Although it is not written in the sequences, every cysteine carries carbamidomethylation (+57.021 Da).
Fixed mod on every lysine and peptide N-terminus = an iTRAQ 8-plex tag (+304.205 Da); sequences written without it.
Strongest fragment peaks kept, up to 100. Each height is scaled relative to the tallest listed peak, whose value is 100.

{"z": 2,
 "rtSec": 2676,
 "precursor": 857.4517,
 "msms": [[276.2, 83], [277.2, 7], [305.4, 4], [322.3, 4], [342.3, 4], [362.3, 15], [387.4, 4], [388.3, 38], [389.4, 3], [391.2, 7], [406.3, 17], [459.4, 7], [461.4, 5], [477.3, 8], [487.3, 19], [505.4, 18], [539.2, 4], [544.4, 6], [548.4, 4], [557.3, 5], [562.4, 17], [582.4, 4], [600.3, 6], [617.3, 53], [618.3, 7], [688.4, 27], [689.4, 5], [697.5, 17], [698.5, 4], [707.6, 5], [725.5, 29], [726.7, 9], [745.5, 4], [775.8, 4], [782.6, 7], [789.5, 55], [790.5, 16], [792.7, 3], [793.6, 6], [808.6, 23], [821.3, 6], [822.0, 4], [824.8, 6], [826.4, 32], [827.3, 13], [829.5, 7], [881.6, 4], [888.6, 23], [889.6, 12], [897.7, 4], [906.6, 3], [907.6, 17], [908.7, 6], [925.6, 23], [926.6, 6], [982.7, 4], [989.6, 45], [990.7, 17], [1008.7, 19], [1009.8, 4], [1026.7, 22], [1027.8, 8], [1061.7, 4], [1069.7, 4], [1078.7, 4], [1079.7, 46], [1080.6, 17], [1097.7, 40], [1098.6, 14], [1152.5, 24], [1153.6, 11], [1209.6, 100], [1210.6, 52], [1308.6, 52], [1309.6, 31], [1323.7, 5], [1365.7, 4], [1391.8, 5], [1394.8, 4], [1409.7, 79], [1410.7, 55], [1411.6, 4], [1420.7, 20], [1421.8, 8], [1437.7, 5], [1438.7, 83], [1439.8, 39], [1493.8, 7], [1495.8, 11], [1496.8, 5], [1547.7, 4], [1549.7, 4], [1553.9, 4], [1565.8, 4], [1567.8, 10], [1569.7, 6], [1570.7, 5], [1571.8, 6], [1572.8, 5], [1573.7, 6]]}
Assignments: 276.2 (y(2)); 391.2 (y(3)); 617.3 (y(5)); 688.4 (y(6)); 789.5 (y(7)); 888.6 (y(8)); 989.6 (y(9)); 1152.5 (y(10)); 1209.6 (y(11)); 1308.6 (y(12)); 406.3 (b(1)); 505.4 (b(2)); 562.4 (b(3)); 725.5 (b(4)); 826.4 (b(5)); 925.6 (b(6)); 1026.7 (b(7)); 1097.7 (b(8)); 1323.7 (b(10)); 1438.7 (b(11)); 600.3 (y(5)-NH3); 487.3 (b(2)-H2O); 544.4 (b(3)-H2O); 707.6 (b(4)-H2O); 808.6 (b(5)-H2O); 907.6 (b(6)-H2O); 1008.7 (b(7)-H2O); 1079.7 (b(8)-H2O); 1420.7 (b(11)-H2O); 477.3 (a(2)); 697.5 (a(4)); 1069.7 (a(8)); 618.3 (y(5) isotope); 689.4 (y(6) isotope); 726.7 (b(4) isotope); 790.5 (y(7) isotope); 827.3 (b(5) isotope); 889.6 (y(8) isotope); 908.7 (b(6)-H2O isotope); 926.6 (b(6) isotope); 990.7 (y(9) isotope); 1009.8 (b(7)-H2O isotope); 1027.8 (b(7) isotope); 1080.6 (b(8)-H2O isotope); 1098.6 (b(8) isotope); 1153.6 (y(10) isotope); 1210.6 (y(11) isotope); 1309.6 (y(12) isotope); 1421.8 (b(11)-H2O isotope); 1439.8 (b(11) isotope)
Top hit: TVGYTVTAPEDTR
Certainty: high, 99%
PTMs: only the fixed ones | Calculated mass: 1712.8888 Da | Precursor error: +0.0 ppm | Matched intensity: 75% | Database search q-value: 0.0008 | From protein: Phosphomannomutase (Pmm2, B5DF46) | Protein positions: 222-234 | Neutral mass: 1712.889 Da | Stretches of unproven order: P9-E10, T12-R13

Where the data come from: Species of origin: Rattus rattus. Digestion protease: trypsin. Spectra were acquired by CID fragmentation; the instrument was LTQ Orbitrap Velos. Fragment tolerance: 0.5 m/z.